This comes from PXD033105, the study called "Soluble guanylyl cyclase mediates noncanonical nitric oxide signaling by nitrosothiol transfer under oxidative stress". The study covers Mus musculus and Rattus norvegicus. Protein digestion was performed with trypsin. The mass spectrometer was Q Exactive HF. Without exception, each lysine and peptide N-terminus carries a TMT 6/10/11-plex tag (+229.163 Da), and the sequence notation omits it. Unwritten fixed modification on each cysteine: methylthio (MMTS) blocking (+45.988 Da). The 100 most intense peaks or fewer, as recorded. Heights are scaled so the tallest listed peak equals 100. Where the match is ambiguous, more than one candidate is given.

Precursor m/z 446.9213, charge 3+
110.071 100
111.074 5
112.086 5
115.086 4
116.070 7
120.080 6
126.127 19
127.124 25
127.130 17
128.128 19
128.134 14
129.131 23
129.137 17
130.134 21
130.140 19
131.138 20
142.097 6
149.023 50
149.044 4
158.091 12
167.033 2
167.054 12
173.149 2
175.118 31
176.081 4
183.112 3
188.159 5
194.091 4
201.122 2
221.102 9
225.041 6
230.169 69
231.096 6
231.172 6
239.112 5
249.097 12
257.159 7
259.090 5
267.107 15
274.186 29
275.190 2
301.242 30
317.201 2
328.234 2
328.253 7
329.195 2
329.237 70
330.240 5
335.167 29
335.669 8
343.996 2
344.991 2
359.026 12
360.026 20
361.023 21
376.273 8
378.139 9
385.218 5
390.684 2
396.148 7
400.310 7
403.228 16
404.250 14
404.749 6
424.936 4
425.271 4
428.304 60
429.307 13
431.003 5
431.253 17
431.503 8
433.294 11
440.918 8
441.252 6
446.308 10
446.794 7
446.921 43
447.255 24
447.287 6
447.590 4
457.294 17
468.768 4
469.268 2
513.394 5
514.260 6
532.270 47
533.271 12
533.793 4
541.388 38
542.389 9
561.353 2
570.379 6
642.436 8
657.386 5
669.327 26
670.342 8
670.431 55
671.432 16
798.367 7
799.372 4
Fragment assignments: 175.12 (y1 +R), 274.19 (y2 +V), 403.23 (y3 +E), 532.27 (y4 +E), 669.33 (y5 +H), 335.17 (y5++), 798.37 (y6 +E), 329.24 (b1 +V), 428.30 (b2 +V), 541.39 (b3 +L), 670.43 (b4 +E), 404.25 (b5++ +H), 468.77 (b6++ +E), 158.09 (y1-NH3), 257.16 (y2-NH3), 385.22 (y3-H2O), 514.26 (y4-H2O), 390.68 (y6-H2O++), 301.24 (a1), 400.31 (a2), 513.39 (a3), 642.44 (a4), 440.92 (precursor-H2O+++), 446.92 (precursor+++), 231.10 (internal-EE-CO), 239.11 (internal-EH-CO), 249.10 (internal-EH-H2O), 259.09 (internal-EE), 267.11 (internal-EH), 378.14 (internal-EHE-H2O), 396.15 (internal-EHE), 110.07 (imm. H), 112.09 (imm. R-NH3), 230.17 (tag ion), 126.13 (reporter), 127.12 (reporter), 127.13 (reporter), 128.13 (reporter), 128.13 (reporter), 129.13 (reporter), 129.14 (reporter), 130.13 (reporter), 130.14 (reporter), 131.14 (reporter), 111.07 (imm. H isotope), 231.17 (tag ion isotope), 275.19 (y2 isotope), 330.24 (b1 isotope), 335.67 (y5++ isotope), 404.75 (b5++ isotope), 429.31 (b2 isotope), 441.25 (precursor-H2O+++ isotope), 447.26 (precursor+++ isotope), 447.59 (precursor+++ 2nd isotope), 469.27 (b6++ isotope), 533.27 (y4 isotope), 542.39 (b3 isotope), 671.43 (b4 isotope), 799.37 (y6 isotope)
Putative peptide: VVLEHEEVR
Estimated confidence: 0.99
Bonds covered: 8 of 8
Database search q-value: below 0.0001
Precursor neutral mass: 1337.742 Da
Order not fixed by the main ion series: none